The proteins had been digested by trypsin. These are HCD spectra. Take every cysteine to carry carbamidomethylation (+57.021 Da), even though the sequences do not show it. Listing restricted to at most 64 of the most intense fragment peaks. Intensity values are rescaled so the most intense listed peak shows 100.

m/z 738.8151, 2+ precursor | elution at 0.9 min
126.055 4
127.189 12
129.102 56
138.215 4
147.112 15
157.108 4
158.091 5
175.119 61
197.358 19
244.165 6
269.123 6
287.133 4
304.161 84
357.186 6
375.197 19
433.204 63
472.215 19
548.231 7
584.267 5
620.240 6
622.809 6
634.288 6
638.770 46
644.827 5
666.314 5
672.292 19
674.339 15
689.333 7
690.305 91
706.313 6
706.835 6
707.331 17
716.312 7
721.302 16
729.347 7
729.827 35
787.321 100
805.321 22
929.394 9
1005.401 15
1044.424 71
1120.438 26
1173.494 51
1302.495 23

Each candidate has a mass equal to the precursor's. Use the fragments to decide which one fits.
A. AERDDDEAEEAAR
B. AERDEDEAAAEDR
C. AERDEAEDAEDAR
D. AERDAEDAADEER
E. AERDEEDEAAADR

AERDAEDAADEER, choice D. The number of matched b and y ions is 7 for A, 7 for B, 9 for C, 16 for D and 7 for E.

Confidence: 0.99
Ions assigned: y1 +R at 175.119; y2 +E at 304.161; y3 +E at 433.204; y4 +D at 548.231; y6 +AA at 690.305; y7 +D at 805.321; y9 +AE at 1005.401; y10 +D at 1120.438; y11^2+ +R at 638.770; b3 +AER at 357.186; b4 +D at 472.215; b6 +AE at 672.292; b7 +D at 787.321; b9 +AA at 929.394; b10 +D at 1044.424; b12 +EE at 1302.495; y1-18 at 157.108; y1-17 at 158.091; y2-17 at 287.133